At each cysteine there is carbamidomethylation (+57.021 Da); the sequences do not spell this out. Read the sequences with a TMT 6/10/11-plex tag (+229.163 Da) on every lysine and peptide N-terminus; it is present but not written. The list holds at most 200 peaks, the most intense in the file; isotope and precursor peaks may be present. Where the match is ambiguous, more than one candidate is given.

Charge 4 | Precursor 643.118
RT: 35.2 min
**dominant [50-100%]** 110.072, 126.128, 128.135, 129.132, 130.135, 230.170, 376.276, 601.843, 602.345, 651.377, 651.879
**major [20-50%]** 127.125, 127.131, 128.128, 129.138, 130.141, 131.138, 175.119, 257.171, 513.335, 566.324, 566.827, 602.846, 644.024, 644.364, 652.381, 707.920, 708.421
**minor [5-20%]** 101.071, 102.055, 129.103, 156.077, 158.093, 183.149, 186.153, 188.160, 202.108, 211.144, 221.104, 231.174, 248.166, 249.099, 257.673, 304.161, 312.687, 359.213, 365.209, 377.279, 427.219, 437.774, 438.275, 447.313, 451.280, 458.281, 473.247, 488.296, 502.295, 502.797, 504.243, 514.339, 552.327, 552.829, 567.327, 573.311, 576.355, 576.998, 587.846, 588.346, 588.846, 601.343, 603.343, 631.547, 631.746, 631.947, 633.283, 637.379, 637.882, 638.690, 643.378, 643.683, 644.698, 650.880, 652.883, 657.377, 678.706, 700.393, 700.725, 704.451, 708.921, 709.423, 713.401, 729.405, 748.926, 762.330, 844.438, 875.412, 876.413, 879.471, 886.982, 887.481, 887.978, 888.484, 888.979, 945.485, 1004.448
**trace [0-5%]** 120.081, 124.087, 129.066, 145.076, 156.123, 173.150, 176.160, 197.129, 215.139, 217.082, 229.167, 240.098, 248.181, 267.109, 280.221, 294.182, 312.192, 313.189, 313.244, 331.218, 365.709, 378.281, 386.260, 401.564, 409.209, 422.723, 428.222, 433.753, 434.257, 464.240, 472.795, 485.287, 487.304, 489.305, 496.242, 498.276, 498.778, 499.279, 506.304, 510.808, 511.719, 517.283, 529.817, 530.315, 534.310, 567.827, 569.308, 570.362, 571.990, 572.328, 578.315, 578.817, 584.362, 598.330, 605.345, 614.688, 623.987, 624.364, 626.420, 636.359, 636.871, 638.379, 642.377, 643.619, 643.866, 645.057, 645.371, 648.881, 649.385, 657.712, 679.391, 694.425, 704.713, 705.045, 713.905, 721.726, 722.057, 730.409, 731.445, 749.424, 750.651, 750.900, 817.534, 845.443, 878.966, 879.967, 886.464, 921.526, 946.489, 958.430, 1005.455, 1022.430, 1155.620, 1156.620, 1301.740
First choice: ESAKEQAVIPLTDSEHK (99%)
Mods: only the fixed ones; Intensity explained: 68%; Cleavages seen: 13 of 16; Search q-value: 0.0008; Source protein: OTU domain-containing protein 7B (Otud7b, B2RUR8); Measured neutral mass: 2568.443 Da; Order not shown by the fragments: S2-A3, P10-L11, S14-E15
Peak annotations: 101.07 = immonium Q | 102.06 = immonium E | 110.07 = immonium H | 126.13 = reporter | 127.13 = reporter | 127.13 = reporter | 128.13 = reporter | 128.14 = reporter | 129.13 = reporter | 129.14 = reporter | 130.14 = reporter | 130.14 = reporter | 131.14 = reporter | 183.15 = int. IP-CO | 197.13 = int. LT-H2O | 211.14 = int. IP | 215.14 = int. LT | 217.08 = int. TD | 230.17 = whole tag | 231.17 = whole tag 13C | 249.10 = int. EH-H2O | 257.17 = y2++ | 257.67 = y2++ 13C | 267.11 = int. EH | 294.18 = int. PLT-H2O | 312.19 = int. PLT | 312.69 = y3-H2O++ | 313.19 = y3-H2O++ 13C | 331.22 = a1 | 359.21 = b1 | 365.21 = y4++ | 365.71 = y4++ 13C | 376.28 = y1 | 377.28 = y1 13C | 378.28 = y1 13C2 | 422.72 = y5++ | 427.22 = int. PLTD | 428.22 = int. PLTD 13C | 437.77 = b4++ | 438.28 = b4++ 13C | 464.24 = y6-H2O++ | 473.25 = y6++ | 502.30 = b5++ | 502.80 = b5++ 13C | 513.34 = y2 | 514.34 = y2 13C | 517.28 = b3 | 566.32 = b6++ | 566.83 = b6++ 13C | 567.33 = b6++ 13C2 | 567.83 = b6++ 13C3 | 569.31 = y8-H2O++ | 578.32 = y8++ | 578.82 = y8++ 13C | 601.84 = b7++ | 602.35 = b7++ 13C | 602.85 = b7++ 13C2 | 603.34 = b7++ 13C3 | 624.36 = y3-H2O | 651.38 = b8++ | 651.88 = b8++ 13C | 652.38 = b8++ 13C2 | 652.88 = b8++ 13C3 | 707.92 = b9++ | 708.42 = b9++ 13C | 708.92 = b9++ 13C2 | 709.42 = b9++ 13C3 | 729.41 = y4 | 730.41 = y4 13C | 844.44 = y5 | 845.44 = y5 13C | 945.49 = y6 | 946.49 = y6 13C | 1155.62 = y8 | 1156.62 = y8 13C | 1301.74 = b8

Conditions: The specimen is from Mus musculus. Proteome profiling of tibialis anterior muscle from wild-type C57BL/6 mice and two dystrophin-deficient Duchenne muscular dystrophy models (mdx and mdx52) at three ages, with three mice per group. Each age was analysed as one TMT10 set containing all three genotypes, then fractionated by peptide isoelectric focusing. Experimental condition: strain: C57BL/6 background; material: tibialis anterior muscle; health: mixed: healthy and Duchenne muscular dystrophy models; time: 16 weeks of age; multiplexed genotypes: wild type, mdx, mdx52 (3 mice each); fraction: IEF fraction 69. Digestion protease: trypsin. Spectra from Q Exactive, fragmentation method HCD.